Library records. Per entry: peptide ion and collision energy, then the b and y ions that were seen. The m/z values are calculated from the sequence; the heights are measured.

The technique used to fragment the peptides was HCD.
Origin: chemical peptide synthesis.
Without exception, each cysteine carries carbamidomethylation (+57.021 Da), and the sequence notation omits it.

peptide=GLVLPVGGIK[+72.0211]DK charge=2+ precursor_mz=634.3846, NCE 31
147.113|1.00 <y1>
171.113|0.30 <b2>
262.140|0.49 <y2>
270.181|0.58 <b3>
345.195|0.29 <y6++>
383.265|0.04 <b4>
443.256|0.33 <y8++>
462.256|0.16 <y3>
499.798|0.06 <y9++>
561.332|0.09 <b11++>
575.340|0.01 <y4>
632.361|0.10 <y5>
689.383|0.10 <y6>
693.429|0.01 <b8>
788.451|0.10 <y7>
885.504|0.68 <y8>
998.588|0.12 <y9>

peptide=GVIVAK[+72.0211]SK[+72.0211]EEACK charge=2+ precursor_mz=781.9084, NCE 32
147.113|0.82 <y1>
157.097|0.41 <b2>
270.181|1.00 <b3>
369.250|0.85 <b4>
440.287|0.19 <b5>
640.403|0.04 <b6>
703.863|0.20 <y11++>
1056.594|0.03 <b9>

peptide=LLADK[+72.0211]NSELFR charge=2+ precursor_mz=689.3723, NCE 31
175.119|1.00 <y1>
227.175|0.48 <b2>
298.213|0.05 <b3>
322.187|0.18 <y2>
364.203|0.01 <b6++>
413.239|0.04 <b4>
435.271|0.08 <y3>
483.256|0.04 <y7++>
540.770|0.01 <y8++>
564.314|0.15 <y4>
632.830|0.02 <y10++>
651.346|0.18 <y5>
765.389|0.39 <y6>
965.505|0.15 <y7>
1080.532|0.42 <y8>
1151.569|0.59 <y9>
1264.653|0.03 <y10>

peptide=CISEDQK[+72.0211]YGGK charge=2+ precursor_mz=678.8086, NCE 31
147.113|0.83 <y1>
204.134|0.12 <y2>
261.156|0.34 <y3>
361.154|0.01 <b3>
424.219|0.31 <y4>
490.197|0.50 <b4>
542.251|0.10 <y9++>
577.245|0.01 <b9++>
624.335|0.09 <y5>
752.394|0.11 <y6>
867.421|0.11 <y7>
996.463|0.20 <y8>
1083.495|1.00 <y9>
1196.579|0.03 <y10>

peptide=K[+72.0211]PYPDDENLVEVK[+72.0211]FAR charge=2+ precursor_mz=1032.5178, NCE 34
175.119|0.27 <y1>
298.176|0.30 <b2>
393.224|0.08 <y3>
461.239|1.00 <b3>
593.341|0.11 <y4>
692.409|0.14 <y5>
802.402|0.06 <y13++>
821.452|0.29 <y6>
883.933|0.07 <y14++>
920.520|0.27 <y7>
1147.647|0.20 <y9>
1276.690|0.18 <y10>
1391.717|0.15 <y11>
1506.743|0.12 <y12>
1603.796|0.73 <y13>
1766.859|0.14 <y14>

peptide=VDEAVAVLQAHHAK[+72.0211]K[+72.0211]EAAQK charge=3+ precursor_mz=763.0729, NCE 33
147.113|0.33 <y1>
215.103|0.72 <b2>
275.171|0.18 <y2>
344.145|0.44 <b3>
346.208|0.22 <y3>
415.182|0.67 <b4>
417.246|0.24 <y4>
514.251|0.08 <b5>
546.288|0.13 <y5>
567.301|0.06 <b11++>
577.812|0.06 <y9++>
585.288|0.09 <b6>
646.341|0.15 <y10++>
671.349|0.13 <b13++>
681.860|0.12 <y11++>
745.889|0.12 <y12++>
746.404|0.21 <y6>
802.431|0.55 <y13++>
851.965|0.40 <y14++>
887.484|1.00 <y15++>
937.018|0.45 <y16++>
946.520|0.11 <y7>
972.537|0.36 <y17++>
1017.557|0.22 <y8>
1037.058|0.15 <y18++>
1094.572|0.10 <y19++>
1154.616|0.29 <y9>
1291.675|0.20 <y10>
1362.712|0.11 <y11>
1490.771|0.06 <y12>
1603.855|0.05 <y13>

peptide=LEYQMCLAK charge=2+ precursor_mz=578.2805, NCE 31
147.113|0.52 <y1>
218.150|0.18 <y2>
243.134|1.00 <b2>
331.234|0.09 <y3>
406.197|0.04 <b3>
457.217|0.18 <y7++>
491.265|0.19 <y4>
534.256|0.03 <b4>
622.305|0.53 <y5>
750.364|0.23 <y6>
825.327|0.01 <b6>
913.427|0.91 <y7>
1009.448|0.03 <b8>
1042.470|0.20 <y8>

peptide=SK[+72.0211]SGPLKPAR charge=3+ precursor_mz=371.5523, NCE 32
172.108|0.09 <y3++>
175.119|0.34 <y1>
236.156|0.03 <y4++>
246.156|0.07 <y2>
265.134|0.01 <b5++>
288.155|0.17 <b2>
321.676|0.02 <b6++>
341.224|0.25 <y6++>
343.209|0.89 <y3>
369.735|0.20 <y7++>
375.187|0.02 <b3>
413.251|1.00 <y8++>
432.209|0.03 <b4>
471.304|0.18 <y4>
513.309|0.20 <y9++>
529.262|0.02 <b5>
584.388|0.05 <y5>
642.346|0.02 <b6>
681.441|0.03 <y6>
738.462|0.03 <y7>

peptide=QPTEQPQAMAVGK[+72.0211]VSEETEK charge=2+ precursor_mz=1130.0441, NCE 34
147.113|0.36 <y1>
226.119|0.17 <b2>
327.166|0.17 <b3>
1181.562|0.35 <b11>
1238.583|0.95 <b12>
1438.699|1.00 <b13>
1537.768|0.71 <b14>
1753.843|0.32 <b16>

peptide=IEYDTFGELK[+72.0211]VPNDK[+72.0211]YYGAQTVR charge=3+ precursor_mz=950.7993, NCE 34
175.119|0.39 <y1>
243.134|0.31 <b2>
274.187|0.07 <y2>
375.235|0.11 <y3>
503.294|0.09 <y4>
574.331|0.07 <y5>
631.352|0.71 <y6>
742.362|0.54 <y12++>
769.340|0.04 <b6>
791.897|0.06 <y13++>
794.416|0.89 <y7>
826.362|0.04 <b7>
847.401|0.24 <b14++>
955.404|0.18 <b8>
957.479|0.79 <y8>
1068.488|0.14 <b9>
1157.595|0.39 <y9>
1268.604|0.05 <b10>
1272.622|0.28 <y10>
1386.665|0.16 <y11>
1483.718|1.00 <y12>
1582.786|0.09 <y13>

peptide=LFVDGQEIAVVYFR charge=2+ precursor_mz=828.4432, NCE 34
175.119|0.68 <y1>
261.160|0.88 <b2>
322.187|0.09 <y2>
485.251|0.27 <y3>
584.319|0.31 <y4>
683.388|0.19 <y5>
754.425|0.65 <y6>
867.509|0.49 <y7>
996.551|0.50 <y8>
1124.610|0.21 <y9>
1181.631|0.69 <y10>
1296.658|1.00 <y11>
1395.727|0.44 <y12>

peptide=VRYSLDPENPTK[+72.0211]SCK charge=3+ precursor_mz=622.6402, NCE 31
147.113|0.10 <y1>
197.591|0.01 <y3++>
256.177|0.05 <b2>
367.695|0.08 <b6++>
394.175|0.02 <y3>
416.222|0.03 <b7++>
419.240|0.01 <b3>
480.743|0.01 <b8++>
506.272|0.06 <b4>
537.764|0.02 <b9++>
619.356|0.12 <b5>
680.824|0.02 <y11++>
734.383|1.00 <b6>
805.872|0.01 <y13++>
831.436|0.05 <b7>
906.435|0.01 <y7>
960.479|0.22 <b8>
1035.478|0.01 <y8>
1074.521|0.14 <b9>
1132.530|0.13 <y9>
1272.622|0.01 <b11>

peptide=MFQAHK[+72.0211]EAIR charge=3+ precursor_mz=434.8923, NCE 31
175.119|0.67 <y1>
279.116|0.12 <b2>
288.203|0.12 <y2>
308.139|0.03 <b5++>
344.703|0.04 <y5++>
359.240|0.17 <y3>
408.197|0.01 <b6++>
413.233|0.89 <y6++>
448.751|0.48 <y7++>
488.283|0.32 <y4>
512.780|0.13 <y8++>
586.315|1.00 <y9++>
615.271|0.03 <b5>
688.399|0.47 <y5>
815.387|0.01 <b6>
825.458|0.25 <y6>
896.495|0.42 <y7>
944.429|0.01 <b7>
1024.553|0.01 <y8>

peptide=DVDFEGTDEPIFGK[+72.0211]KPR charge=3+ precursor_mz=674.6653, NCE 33
175.119|0.23 <y1>
215.103|0.43 <b2>
272.172|0.25 <y2>
330.130|0.38 <b3>
400.267|0.10 <y3>
402.740|0.05 <y6++>
459.282|0.03 <y7++>
477.198|0.03 <b4>
507.808|0.41 <y8++>
572.330|0.04 <y9++>
600.383|0.04 <y4>
629.843|0.06 <y10++>
657.404|0.36 <y5>
680.367|0.06 <y11++>
708.878|0.27 <y12++>
773.399|0.19 <y13++>
804.473|0.42 <y6>
846.933|0.09 <y14++>
904.447|0.10 <y15++>
917.557|0.12 <y7>
1014.609|1.00 <y8>
1143.652|0.12 <y9>
1258.679|0.14 <y10>
1359.727|0.04 <y11>
1416.748|0.07 <y12>
1545.791|0.03 <y13>